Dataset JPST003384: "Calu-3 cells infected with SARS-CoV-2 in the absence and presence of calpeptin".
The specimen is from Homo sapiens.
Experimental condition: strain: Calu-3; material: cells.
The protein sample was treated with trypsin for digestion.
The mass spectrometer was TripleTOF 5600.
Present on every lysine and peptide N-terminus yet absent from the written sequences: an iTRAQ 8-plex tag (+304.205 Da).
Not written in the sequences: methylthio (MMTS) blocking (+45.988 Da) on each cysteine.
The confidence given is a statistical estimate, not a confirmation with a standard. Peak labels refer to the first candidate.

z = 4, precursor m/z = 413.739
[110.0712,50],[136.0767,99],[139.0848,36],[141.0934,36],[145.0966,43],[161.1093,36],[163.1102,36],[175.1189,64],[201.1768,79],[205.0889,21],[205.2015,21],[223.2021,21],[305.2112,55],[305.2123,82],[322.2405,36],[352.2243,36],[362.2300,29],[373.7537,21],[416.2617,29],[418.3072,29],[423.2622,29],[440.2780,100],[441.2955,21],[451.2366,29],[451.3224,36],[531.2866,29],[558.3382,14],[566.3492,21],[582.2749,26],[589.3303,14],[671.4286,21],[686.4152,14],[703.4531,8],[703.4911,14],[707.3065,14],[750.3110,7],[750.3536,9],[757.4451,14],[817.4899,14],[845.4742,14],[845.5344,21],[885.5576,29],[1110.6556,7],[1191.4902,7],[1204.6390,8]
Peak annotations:
* 175.1189 = y1 +R
* 416.2617 = y3 +LQ
* 531.2866 = y4 +D
* 352.2243 = b3++ +RLE
* 423.2622 = b5++ +AA
* 686.4152 = b3-NH3
* 757.4451 = b4-NH3
* 136.0767 = immonium Y
* 305.2123 = whole tag
First choice: RLEAAYLDLQR, 98%
PTMs: only the fixed ones
Intensity explained: 29%
Cleavages seen: 5 of 10
Species: Homo sapiens
Neutral mass: 1650.927 Da